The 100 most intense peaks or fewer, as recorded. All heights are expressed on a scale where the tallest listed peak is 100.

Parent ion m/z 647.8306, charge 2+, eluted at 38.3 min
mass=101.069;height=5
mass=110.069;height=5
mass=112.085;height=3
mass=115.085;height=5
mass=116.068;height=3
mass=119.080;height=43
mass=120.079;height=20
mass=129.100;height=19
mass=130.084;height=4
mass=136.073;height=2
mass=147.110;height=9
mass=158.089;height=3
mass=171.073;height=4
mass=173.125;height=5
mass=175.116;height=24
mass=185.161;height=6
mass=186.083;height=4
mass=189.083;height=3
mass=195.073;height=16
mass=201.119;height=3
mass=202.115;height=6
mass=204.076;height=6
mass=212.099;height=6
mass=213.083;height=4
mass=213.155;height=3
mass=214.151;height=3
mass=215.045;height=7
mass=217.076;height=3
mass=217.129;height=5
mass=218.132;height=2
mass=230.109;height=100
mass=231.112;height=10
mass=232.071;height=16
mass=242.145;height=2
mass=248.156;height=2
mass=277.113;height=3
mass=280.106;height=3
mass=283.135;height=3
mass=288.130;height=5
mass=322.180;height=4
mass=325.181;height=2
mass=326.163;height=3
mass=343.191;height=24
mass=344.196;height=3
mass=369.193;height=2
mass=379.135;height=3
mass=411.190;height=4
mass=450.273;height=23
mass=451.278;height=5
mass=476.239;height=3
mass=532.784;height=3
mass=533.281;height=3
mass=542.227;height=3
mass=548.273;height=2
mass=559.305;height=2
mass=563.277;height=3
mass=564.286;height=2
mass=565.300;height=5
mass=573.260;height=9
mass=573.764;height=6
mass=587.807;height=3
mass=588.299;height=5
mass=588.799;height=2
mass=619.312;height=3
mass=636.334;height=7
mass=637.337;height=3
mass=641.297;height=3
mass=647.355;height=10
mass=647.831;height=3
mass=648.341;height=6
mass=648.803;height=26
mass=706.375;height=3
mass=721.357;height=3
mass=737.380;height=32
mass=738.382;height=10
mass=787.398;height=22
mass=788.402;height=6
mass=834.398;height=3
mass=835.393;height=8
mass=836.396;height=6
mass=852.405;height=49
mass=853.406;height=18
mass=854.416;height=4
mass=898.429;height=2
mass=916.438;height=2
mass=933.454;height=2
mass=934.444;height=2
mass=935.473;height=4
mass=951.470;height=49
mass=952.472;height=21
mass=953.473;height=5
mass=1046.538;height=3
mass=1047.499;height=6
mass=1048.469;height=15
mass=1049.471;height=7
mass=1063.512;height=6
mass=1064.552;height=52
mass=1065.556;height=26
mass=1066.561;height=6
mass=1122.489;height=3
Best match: TQLVDTADKFR with an M+1 precursor
Estimated probability: 90%
Molecular formula: C56H92N16O19; Calculated mass: 1292.6725 Da; Explained intensity: 61%; Bonds covered: 9 of 10; Protein match: Spectrin beta chain, erythrocytic (SPTB, P11277); Protein positions: 1897-1907; Residues whose order the peaks leave open: T1-Q2
Fragment matches: y1 175.116, y2 322.180, y3 450.273, y4 565.300, y5 636.334, y6 737.380, y6(2+) 369.193, y7 852.405, y8 951.470, y8(2+) 476.239, y9 1064.552, y9(2+) 532.784, b2 230.109, b3 343.191, y1-NH3 158.089, y4-NH3 548.273, y5-NH3 619.312, y7-H2O 834.398, y8-H2O 933.454, y8-NH3 934.444, y9-H2O 1046.538, y10-H2O(2+) 587.807, y10-NH3(2+) 588.299, b2-H2O 212.099, b2-NH3 213.083, b3-H2O 325.181, b3-NH3 326.163, b6-NH3 641.297, a2 202.115, Q immonium 101.069, R-NH3 immonium 112.085, F immonium 120.079, b2 iso1 231.112, b3 iso1 344.196, y3 iso1 451.278, y9(2+) iso1 533.281, y10-NH3(2+) iso1 588.799, y5 iso1 637.337, y6 iso1 738.382, y7 iso1 853.406, y7 iso2 854.416, y8 iso1 952.472, y8 iso2 953.473, y9 iso1 1065.556, y9 iso2 1066.561

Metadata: Sample from Homo sapiens. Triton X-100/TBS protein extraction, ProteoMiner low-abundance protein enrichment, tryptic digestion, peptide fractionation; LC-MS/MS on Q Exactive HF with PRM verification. Recorded for this sample: material: liver tissue; method: LC-MS/MS, Q Exactive HF. Proteins were digested with trypsin. Spectra were acquired by HCD fragmentation.